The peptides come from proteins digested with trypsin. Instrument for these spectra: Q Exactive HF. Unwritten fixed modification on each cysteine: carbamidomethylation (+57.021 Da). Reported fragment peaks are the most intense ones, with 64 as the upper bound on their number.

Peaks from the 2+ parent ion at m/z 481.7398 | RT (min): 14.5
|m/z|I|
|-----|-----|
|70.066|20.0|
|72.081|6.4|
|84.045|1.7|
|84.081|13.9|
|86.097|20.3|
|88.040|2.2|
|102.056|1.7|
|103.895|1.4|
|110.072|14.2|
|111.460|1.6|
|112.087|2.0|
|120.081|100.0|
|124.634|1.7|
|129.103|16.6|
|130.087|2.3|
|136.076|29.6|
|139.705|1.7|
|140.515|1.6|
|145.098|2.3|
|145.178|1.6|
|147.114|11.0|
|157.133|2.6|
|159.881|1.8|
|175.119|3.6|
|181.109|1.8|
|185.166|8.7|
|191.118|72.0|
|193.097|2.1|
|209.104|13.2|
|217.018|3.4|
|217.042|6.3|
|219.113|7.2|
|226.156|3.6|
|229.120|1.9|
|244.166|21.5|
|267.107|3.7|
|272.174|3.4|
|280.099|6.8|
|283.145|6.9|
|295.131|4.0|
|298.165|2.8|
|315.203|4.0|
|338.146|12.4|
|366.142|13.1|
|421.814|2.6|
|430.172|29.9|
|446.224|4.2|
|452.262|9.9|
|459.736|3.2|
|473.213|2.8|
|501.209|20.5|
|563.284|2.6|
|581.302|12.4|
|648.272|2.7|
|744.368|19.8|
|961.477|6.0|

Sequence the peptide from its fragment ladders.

Precursor m/z 481.7398, charge 2+, neutral mass 961.465 Da.

With water plus a proton (19.018) as the starting point, the y ladder from the C-terminus reads:
y1 147.114: +128.096 = K
y2 244.166: +97.052 = P
y3 315.203: +71.037 = A
y4 452.262: +137.059 = H
y5 581.302: +129.040 = E
y6 744.368: +163.066 = Y
Step from the last y ion to MH+: 218.10 = a gap that could be A + F

b ladder, read from the N-terminal end, beginning with a proton (1.007):
b2 219.113: +218.106 = a gap that could be A + F
b(n) 648.272: +429.159 = a gap, not read here
Delta mass, final b ion to full peptide (MH+ minus water): 296.19 = a gap, not read here

The steps fix <gap 218.106>YEHAPK, where a mass stands for residues that they leave open.

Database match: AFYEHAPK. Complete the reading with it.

AF weighs 218.106, for the gap of 218.106.
Calculated mass 961.466 Da; observed 961.465 Da.

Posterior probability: 99%
Peak identities: Imm-F 120.081 | a2+ 191.118 | int(YEH) 430.172 | Imm-Y 136.076 | y2+ 244.166 | int(YEHA) 501.209 | Imm-P 70.066 | y6+ 744.368 | y1-H2O+ 129.103 | Imm-H 110.072 | Imm-K-NH3 84.081 | int(HA) 209.104 | y5+ 581.302 | int(EHA) 338.146 | y1+ 147.114 | y4+ 452.262 | b2+ 219.113 | y7++ 446.224 | y3+ 315.203 | int(EH) 267.107 | y2-H2O+ 226.156 | b5+ 648.272 | y1-NH3+ 130.087 | int(HA-CO) 181.109 | Imm-E-H2O 84.045 | Imm-E 102.056